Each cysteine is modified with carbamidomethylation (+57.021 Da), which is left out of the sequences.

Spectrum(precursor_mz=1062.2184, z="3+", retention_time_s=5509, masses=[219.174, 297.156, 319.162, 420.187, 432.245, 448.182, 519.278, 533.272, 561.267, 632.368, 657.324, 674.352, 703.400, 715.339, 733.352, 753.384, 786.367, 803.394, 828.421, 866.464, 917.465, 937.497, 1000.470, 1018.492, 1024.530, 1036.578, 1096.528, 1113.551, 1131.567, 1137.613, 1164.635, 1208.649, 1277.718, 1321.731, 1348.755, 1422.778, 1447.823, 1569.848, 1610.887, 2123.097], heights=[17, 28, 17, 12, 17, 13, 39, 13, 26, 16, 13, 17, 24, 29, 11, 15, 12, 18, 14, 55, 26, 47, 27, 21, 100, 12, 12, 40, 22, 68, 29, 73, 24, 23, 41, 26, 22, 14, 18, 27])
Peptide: ADNFLLENTLPAQSTFTLAISAYALSLGDK
Probability: 99%
Modified residues: none; Elemental formula: C144H226N34O47; Calculated mass: 3183.6340 Da; Matched intensity: 72%; Bond coverage: 19 of 29; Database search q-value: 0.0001; Protein: Complement C5 (C5, P01031); Species: Homo sapiens
Ions assigned: y3 (319.162), y4 (432.245), y5 (519.278), y6 (632.368), y7 (703.400), y8 (866.464), y9 (937.497), y10 (1024.530), y11 (1137.613), y12 (1208.649), y13 (1321.731), y14 (1422.778), y15 (1569.848), b4 (448.182), b5 (561.267), b6 (674.352), b7 (803.394), b9 (1018.492), b10 (1131.567), b6-NH3 (657.324), b7-NH3 (786.367), b9-H2O (1000.470), b10-H2O (1113.551), a4 (420.187), a5 (533.272), internal PAQ (297.156)

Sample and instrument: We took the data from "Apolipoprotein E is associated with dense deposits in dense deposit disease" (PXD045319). Origin (species): Homo sapiens. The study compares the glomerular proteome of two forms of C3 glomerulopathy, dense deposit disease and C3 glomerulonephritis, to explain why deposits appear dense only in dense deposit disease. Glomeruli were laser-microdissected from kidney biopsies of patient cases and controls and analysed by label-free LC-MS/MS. Recorded for this sample: material: laser-microdissected glomeruli (FFPE kidney biopsy); clinical group: dense deposit disease. enzyme=trypsin.